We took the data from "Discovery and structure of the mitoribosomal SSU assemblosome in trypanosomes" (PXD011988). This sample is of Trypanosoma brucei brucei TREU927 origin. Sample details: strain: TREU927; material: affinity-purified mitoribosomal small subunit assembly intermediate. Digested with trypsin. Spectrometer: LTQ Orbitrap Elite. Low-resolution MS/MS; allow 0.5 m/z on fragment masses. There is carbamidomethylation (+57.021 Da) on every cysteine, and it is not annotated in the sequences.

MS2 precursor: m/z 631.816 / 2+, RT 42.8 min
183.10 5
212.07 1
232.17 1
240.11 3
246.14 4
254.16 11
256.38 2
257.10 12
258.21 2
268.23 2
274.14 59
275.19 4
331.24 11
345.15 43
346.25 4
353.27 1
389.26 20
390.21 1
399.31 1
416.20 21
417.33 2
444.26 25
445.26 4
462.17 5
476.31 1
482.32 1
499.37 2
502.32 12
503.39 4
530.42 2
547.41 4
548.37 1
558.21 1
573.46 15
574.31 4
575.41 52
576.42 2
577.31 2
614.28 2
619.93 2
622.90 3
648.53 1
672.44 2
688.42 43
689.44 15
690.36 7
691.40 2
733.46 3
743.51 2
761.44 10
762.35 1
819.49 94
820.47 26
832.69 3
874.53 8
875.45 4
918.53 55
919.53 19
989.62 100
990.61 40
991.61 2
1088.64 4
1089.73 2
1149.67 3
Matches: {"ICAVMDALDVR": 0.99}
Chemical formula: C52H91N15O17S2 | Monoisotopic mass: 1261.6159 Da | Bond coverage: 9 of 10 | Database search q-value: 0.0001 | Source protein: AB hydrolase-1 domain-containing protein (Tb07.15M23.630, Q57Y49) | Location: 133-143 | Neutral mass: 1261.617 Da
Fragment assignments:
a2	246.14
y2-17 or b2-17	257.10
b2	274.14
b3	345.15
y3	389.26
y3 13C	390.21
a4	416.20
b4	444.26
b4 13C	445.26
y4	502.32
y4 13C	503.39
a5	547.41
y5	573.46
y5 13C	574.31
b5 or y10^2	575.41
prec-18^2	622.90
b6-18	672.44
y6	688.42
y6 13C	689.44
b6	690.36
b6 13C	691.40
a7	733.46
b7-18	743.51
b7	761.44
b7 13C	762.35
y7	819.49
y7 13C	820.47
b8	874.53
b8 13C	875.45
y8	918.53
y8 13C	919.53
y9	989.62
y9 13C	990.61
b10	1088.64
b10 13C	1089.73
y10	1149.67